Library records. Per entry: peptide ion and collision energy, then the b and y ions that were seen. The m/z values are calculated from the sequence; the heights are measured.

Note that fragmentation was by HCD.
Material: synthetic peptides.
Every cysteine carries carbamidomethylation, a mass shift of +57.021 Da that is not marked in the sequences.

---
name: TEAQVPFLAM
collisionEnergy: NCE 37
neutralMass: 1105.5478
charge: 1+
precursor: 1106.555
mz: [150.058,221.095,231.098,302.135,334.180,430.193,529.262,578.301]
intensity: [104,159,1000,527,68,284,44,117]
assignment: ["y1","y2","b2","b3","y3","b4","b5","y5"]

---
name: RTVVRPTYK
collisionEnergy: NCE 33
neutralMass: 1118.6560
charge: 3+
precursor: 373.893
mz: [147.113,254.642,258.156,306.701,310.176,355.227,357.224,405.751,411.224,431.761,456.293,482.285,487.283,508.277,612.394,763.446,810.494,862.515,963.562]
intensity: [514,53,153,758,217,94,492,1000,73,30,350,40,399,147,34,79,99,56,77]
assignment: ["y1","y4++","b2","b5++","y2","b6++","b3","b7++","y3","y7++","b4","y8++","b8++","y4","b5","y6","b7","y7","y8"]

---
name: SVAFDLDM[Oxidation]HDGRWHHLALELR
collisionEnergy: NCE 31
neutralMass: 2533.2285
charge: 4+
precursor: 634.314
mz: [175.119,187.108,258.145,288.203,392.221,405.213,417.246,426.259,494.788,530.330,547.290,587.828,596.302,601.367,645.297,672.339,694.389,710.681,714.451,751.902,759.704,783.383,816.406,820.432,851.510,893.950,951.463,1065.519]
intensity: [201,620,235,375,145,83,32,164,41,48,55,26,129,215,26,142,200,240,180,119,299,1000,40,180,178,45,96,75]
assignment: ["y1","b2","b3","y2","y9+++","b4","y3","y7++","y8++","y4","y13+++","y9++","y14+++","y5","b16+++","y16+++","y11++","y17+++","y6","y12++","y18+++","y19+++","y20+++","y13++","y7","y14++","y15++","y17++"]

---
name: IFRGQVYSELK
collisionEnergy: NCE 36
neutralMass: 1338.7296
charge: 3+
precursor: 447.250
mz: [147.113,260.197,261.160,389.239,417.261,474.282,476.271,540.296,602.341,613.830,639.335,701.409,738.403,923.483,1080.547]
intensity: [1000,982,38,94,76,113,532,36,832,312,394,240,94,38,107]
assignment: ["y1","y2","b2","y3","b3","b4","y4","y9++","b5","y10++","y5","b6","y6","y8","b9"]

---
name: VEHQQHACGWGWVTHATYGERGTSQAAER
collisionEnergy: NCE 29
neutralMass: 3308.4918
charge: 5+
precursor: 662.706
mz: [175.119,229.118,366.177,380.180,415.699,488.252,494.236,495.714,545.261,574.294,578.943,581.284,605.271,611.966,622.294,628.950,645.775,662.816,693.000,713.339,738.815,748.858,755.026,759.353,774.033,788.349,817.388,819.396,827.377,838.873,851.056,867.911,917.446,1038.996]
intensity: [202,201,304,181,67,63,97,71,377,59,151,161,145,80,117,149,255,915,158,814,181,1000,76,126,211,80,451,68,259,123,79,481,314,77]
assignment: ["y1","b2","b3","b6++","b7++","y9++","b4","b8++","y15+++","y5","y16+++","y11++","b15+++","y17+++","b5","b16+++","b11++","y12++","y19+++","y13++","b12++","y14++","y20+++","b6","y21+++","b13++","y15++","y8","y22+++","b14++","y23+++","y16++","y17++","y19++"]

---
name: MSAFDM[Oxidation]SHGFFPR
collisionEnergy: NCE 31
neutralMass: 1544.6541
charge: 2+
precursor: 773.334
mz: [175.119,219.080,272.172,290.117,380.698,419.240,424.214,437.185,497.732,552.212,555.245,566.309,623.330,628.779,664.298,707.814,760.389,847.421,923.339,994.456,1109.483,1127.428,1256.552,1274.497,1327.589,1414.621]
intensity: [176,237,666,331,148,420,28,35,176,99,246,218,1000,387,438,361,633,717,59,224,350,77,180,90,100,35]
assignment: ["y1","b2","y2","b3","y6++","y3","y7++","b4","y8++","b5","y9++","y4","y5","y10++","y11++","y12++","y6","y7","b8","y8","y9","b10","y10","b11","y11","y12"]

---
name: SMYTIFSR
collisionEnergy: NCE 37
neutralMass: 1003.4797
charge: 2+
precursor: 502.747
mz: [175.119,219.080,262.151,382.143,409.219,483.191,522.303,623.351,786.414,917.455]
intensity: [181,202,90,25,296,5,421,785,1000,17]
assignment: ["y1","b2","y2","b3","y3","b4","y4","y5","y6","y7"]

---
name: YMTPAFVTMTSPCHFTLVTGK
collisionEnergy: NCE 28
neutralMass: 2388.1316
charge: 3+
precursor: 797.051
mz: [147.113,204.134,295.111,305.182,396.159,404.250,580.300,618.382,674.340,739.860,765.451,790.384,839.918,913.452,948.971,997.497,1048.021,1159.593,1246.625,1347.673,1478.713]
intensity: [96,84,753,247,312,61,136,79,91,93,53,416,178,322,190,1000,511,227,150,106,60]
assignment: ["y1","y2","b2","y3","b3","y4","y10++","y6","y12++","y13++","y7","y14++","y15++","y16++","y17++","y18++","y19++","y10","y11","y12","y13"]